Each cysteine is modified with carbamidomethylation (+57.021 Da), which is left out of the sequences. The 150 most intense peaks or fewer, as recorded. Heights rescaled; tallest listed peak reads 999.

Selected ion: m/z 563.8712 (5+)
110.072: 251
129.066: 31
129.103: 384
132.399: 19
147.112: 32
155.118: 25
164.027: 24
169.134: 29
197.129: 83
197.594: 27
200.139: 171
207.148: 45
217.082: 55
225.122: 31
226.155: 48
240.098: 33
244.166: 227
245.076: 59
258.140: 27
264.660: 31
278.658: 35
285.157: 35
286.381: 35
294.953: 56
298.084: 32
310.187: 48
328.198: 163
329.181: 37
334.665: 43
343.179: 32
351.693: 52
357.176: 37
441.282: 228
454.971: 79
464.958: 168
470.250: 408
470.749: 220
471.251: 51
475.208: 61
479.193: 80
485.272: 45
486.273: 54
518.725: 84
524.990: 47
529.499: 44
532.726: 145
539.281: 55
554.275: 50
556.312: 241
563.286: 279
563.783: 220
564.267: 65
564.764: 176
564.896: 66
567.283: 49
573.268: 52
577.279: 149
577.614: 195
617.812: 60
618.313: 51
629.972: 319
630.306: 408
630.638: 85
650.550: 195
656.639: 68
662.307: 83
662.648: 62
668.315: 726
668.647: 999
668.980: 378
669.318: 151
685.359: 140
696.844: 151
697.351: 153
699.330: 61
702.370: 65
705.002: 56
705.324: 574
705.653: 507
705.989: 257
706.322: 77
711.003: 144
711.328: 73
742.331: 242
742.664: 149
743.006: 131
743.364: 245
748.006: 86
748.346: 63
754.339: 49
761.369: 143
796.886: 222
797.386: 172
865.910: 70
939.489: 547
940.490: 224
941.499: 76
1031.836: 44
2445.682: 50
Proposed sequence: [Carbamyl]-RQLDEQDGTHAEGTTGHPVQENQPK - probable
Mods: carbamylation on the N-terminus | Calculated monoisotopic mass: 2814.2917 Da | Mass error: +9.9 ppm | Matched intensity: 53% | From protein: Dickkopf-related protein 4 (DKK4, Q9UBT3) | Location: 102-126 | Residues the ladder does not order: R1-E5, G8-T9, G13-T14, G16-H17, P18-V19, Q20-E21, N22-Q23
Matched peaks: y1+ (147.112), y2+ (244.166), y4+ (486.273), y6+ (743.364), y8+ (939.489), y8++ (470.250), y10++ (567.283), y11++ (617.812), y13++ (696.844), y14++ (761.369), y15++ (796.886), y16+++ (577.279), y18+++ (629.972), y19+++ (668.315), y20+++ (711.003), b12+++ (475.208), y1-H2O+ (129.103), y2-H2O+ (226.155), internal-QLD (357.176), imm H (110.072), y8++ 13C (470.749), y8++ 13C2 (471.251), y16+++ 13C (577.614), y11++ 13C (618.313), y18+++ 13C (630.306), y18+++ 13C2 (630.638), y19+++ 13C (668.647), y19+++ 13C2 (668.980), y19+++ 13C3 (669.318), y13++ 13C (697.351), y15++ 13C (797.386), y8+ 13C (940.490), y8+ 13C2 (941.499)

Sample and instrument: Taxonomy: Homo sapiens. The peptide ions were fragmented by HCD.